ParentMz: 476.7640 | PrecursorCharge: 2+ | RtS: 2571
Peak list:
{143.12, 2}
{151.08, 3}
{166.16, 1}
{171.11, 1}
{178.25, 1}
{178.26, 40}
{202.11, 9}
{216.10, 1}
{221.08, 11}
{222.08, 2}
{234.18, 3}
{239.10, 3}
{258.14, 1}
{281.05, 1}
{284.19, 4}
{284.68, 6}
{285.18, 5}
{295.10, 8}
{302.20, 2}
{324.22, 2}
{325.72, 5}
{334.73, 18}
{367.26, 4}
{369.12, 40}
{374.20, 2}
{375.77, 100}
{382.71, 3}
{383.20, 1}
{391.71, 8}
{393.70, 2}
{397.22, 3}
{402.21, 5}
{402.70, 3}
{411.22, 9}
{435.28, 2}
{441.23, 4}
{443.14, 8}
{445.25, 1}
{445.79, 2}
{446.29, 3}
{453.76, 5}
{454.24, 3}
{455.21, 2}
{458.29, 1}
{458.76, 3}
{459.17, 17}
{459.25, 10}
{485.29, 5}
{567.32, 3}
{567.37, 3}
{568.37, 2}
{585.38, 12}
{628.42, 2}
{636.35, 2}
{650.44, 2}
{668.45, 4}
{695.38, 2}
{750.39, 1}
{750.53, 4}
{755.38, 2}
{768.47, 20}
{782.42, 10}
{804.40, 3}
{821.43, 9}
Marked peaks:
y4: 454.24
y5 +L: 567.32
y6 +Q: 695.38
y7 +S: 782.42
y7 2+: 391.71
b2 +GL: 171.11
b3 +S: 258.14
b6 +QLH: 636.35
b7 +N: 750.39
b8 +A: 821.43
b8 2+: 411.22
y7-H2O 2+: 382.71
y7-NH3 2+: 383.20
b8-NH3: 804.40
b8-H2O 2+: 402.21
b8-NH3 2+: 402.70
a2: 143.12
Assignment: GLSQLHNAL
Match confidence: probable, 90%
Mass error: -0.3 ppm
Share of listed intensity explained: 15%
Bond coverage: 7 of 8
Protein: Exocyst complex component 3 (EXOC3, O60645)
Protein's organism: Homo sapiens
Measured neutral mass: 951.513 Da
Residues the ladder does not order: G1-L2

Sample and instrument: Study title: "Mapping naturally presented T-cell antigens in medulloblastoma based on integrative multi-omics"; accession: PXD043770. Sample organism: Homo sapiens. The sample: material: brain tumor tissue; clinical group: medulloblastoma; extract: HLA class I immunoprecipitation (W6/32). No protease was added before measurement. Run on Orbitrap Fusion Lumos, fragmented with CID.